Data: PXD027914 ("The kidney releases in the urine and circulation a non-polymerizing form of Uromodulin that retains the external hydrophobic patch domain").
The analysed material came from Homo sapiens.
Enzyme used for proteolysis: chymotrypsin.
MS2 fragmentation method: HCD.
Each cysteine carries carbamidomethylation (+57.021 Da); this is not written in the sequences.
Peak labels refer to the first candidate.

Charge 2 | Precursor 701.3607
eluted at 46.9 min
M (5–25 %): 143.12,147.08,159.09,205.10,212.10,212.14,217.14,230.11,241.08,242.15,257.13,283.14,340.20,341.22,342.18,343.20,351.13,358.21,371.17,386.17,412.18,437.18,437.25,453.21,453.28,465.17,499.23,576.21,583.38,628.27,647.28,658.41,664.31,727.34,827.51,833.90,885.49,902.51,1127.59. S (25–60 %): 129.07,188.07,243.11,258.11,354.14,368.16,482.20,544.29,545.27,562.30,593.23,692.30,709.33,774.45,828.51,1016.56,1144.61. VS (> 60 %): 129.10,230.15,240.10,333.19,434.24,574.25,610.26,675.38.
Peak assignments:
675.38: y5
240.10: b2-H2O
230.15: TK internal
610.26: b5-H2O
333.19: y2
434.24: y3
562.30: y4
709.33: b6-H2O
368.16: b3-H2O
1016.56: y8
774.45: y6
258.11: b2
482.20: b4-H2O
544.29: y4-H2O
1144.61: y9
545.27: y4-NH3
243.11: QN internal
205.10: y1
902.51: y7
1127.59: y9-NH3
340.20: QTK-H2O internal
159.09: W immonium
358.21: QTK internal
371.17: QQN internal
499.23: QQNQ internal
257.13: QQ internal
212.14: TK-H2O internal
241.08: b2-NH3
727.34: b6
885.49: y7-NH3
342.18: NQV internal
343.20: LQT internal
628.27: b5
230.11: a2
386.17: b3
242.15: LQ internal
341.22: QVL internal
Best hit: EQQNQVLQTKW - 99%
Formula: C61H96N18O20; Precursor mass error: +1.4 ppm; Share of listed intensity explained: 67%; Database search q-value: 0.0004; Residues whose order the peaks leave open: E1-Q2